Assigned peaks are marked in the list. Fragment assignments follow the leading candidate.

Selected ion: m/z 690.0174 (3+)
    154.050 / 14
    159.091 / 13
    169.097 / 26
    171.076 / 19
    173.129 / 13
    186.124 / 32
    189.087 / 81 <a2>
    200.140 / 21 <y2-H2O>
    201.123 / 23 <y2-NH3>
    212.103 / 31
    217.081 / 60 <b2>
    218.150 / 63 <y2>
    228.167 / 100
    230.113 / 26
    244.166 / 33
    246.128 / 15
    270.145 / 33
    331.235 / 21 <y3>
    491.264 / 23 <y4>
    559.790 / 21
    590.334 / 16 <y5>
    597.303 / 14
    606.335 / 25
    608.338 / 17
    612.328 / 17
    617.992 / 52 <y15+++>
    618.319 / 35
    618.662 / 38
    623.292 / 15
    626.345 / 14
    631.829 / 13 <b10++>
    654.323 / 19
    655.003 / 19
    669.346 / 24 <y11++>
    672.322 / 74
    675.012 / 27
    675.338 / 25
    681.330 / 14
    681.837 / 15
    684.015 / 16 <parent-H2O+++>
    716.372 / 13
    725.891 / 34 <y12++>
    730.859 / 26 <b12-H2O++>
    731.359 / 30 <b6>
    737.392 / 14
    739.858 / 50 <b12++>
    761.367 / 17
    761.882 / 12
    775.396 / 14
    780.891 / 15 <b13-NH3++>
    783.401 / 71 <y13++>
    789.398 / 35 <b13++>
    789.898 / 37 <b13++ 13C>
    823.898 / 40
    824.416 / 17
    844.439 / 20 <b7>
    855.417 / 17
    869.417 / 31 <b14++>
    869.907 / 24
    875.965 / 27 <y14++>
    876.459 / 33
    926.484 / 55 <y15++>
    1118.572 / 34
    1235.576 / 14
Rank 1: SETK(+57.02)DLLFRDDTVC(+57.02)LAK
Confidence: 90%
PTMs: carbamidomethylation on K4 and carbamidomethylation on C14; Backbone bonds with an ion: 11 of 16; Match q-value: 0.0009; Source protein: Serotransferrin (TF, P02787); Position in protein: 643-659; Measured neutral mass: 2067.030 Da

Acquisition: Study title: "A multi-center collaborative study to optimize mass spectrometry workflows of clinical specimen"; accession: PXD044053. The sample material stems from Homo sapiens. Protein cleavage by trypsin. Frag. method: HCD.